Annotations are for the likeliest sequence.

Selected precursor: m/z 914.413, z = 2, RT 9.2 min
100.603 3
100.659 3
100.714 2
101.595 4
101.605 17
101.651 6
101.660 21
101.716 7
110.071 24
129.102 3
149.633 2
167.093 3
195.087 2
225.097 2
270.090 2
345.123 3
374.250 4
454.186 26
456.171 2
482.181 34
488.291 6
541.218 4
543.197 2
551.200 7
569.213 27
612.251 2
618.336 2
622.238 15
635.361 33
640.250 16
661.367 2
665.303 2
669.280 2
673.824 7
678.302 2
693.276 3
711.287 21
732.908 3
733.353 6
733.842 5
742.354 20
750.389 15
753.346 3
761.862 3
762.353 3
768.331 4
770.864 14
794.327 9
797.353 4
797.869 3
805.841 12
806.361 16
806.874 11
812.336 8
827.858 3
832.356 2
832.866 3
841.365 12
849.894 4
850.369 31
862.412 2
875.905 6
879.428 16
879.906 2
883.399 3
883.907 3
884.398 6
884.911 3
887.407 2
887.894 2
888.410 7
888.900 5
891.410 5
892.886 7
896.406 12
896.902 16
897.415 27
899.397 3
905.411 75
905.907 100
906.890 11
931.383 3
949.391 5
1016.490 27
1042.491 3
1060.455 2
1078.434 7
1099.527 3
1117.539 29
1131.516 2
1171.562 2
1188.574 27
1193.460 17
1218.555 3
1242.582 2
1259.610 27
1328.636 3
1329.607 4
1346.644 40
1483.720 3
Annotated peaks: 110.07: imm(H) | 129.10: y1-H2O+ | 167.09: int GH-CO | 195.09: int GH | 225.10: int HS | 270.09: b3-H2O+ | 345.12: b4+ | 374.25: y3+ | 454.19: a5+ | 482.18: b5+ | 488.29: y4+ | 541.22: a6+ | 551.20: b6-H2O+ | 569.21: b6+ | 612.25: a7+ | 618.34: y5-NH3+ | 622.24: b7-H2O+ | 635.36: y5+ | 640.25: b7+ | 673.82: y12++ | 693.28: b8-H2O+ | 711.29: b8+ | 733.84: y13-NH3++ | 742.35: y13++ | 750.39: y6+ | 761.86: y14-H2O++ | 762.35: y14-NH3++ | 770.86: y14++ | 794.33: b9-H2O+ | 797.87: y15-NH3++ | 805.84: b15++ | 812.34: b9+ | 832.36: b16-H2O++ | 841.37: b16++ | 849.89: y16++ | 862.41: y7-NH3+ | 879.43: y7+ | 905.41: parent-H2O++ | 905.91: parent-NH3++ | 931.38: b10-H2O+ | 949.39: b10+ | 1016.49: y8+ | 1078.43: b11+ | 1099.53: y9-H2O+ | 1117.54: y9+ | 1188.57: y10+ | 1193.46: b12+ | 1242.58: y11-NH3+ | 1259.61: y11+ | 1328.64: y12-H2O+ | 1329.61: y12-NH3+ | 1346.64: y12+
Sequences that fit:
- (+26.02)-CSAGHSAATHEDFNRAK 90%
Cleavages seen: 15 of 16
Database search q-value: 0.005
Protein's organism: Akkermansia muciniphila
Neutral mass: 1826.811 Da
Residues whose order the peaks leave open: S2-A3

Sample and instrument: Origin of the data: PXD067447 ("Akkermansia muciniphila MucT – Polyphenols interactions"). Sample from Akkermansia muciniphila ATCC BAA-835. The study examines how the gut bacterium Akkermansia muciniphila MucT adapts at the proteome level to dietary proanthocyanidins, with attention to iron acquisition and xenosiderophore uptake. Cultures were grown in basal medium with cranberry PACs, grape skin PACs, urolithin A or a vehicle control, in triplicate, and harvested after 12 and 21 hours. Conditions of this sample: strain: MucT (ATCC BAA-835); material: cells; medium: basal medium; treatment: vehicle control; time: 21 h. Peptides were produced with trypsin as the protease. MS2 spectra: HCD, acquired on Orbitrap Exploris 480.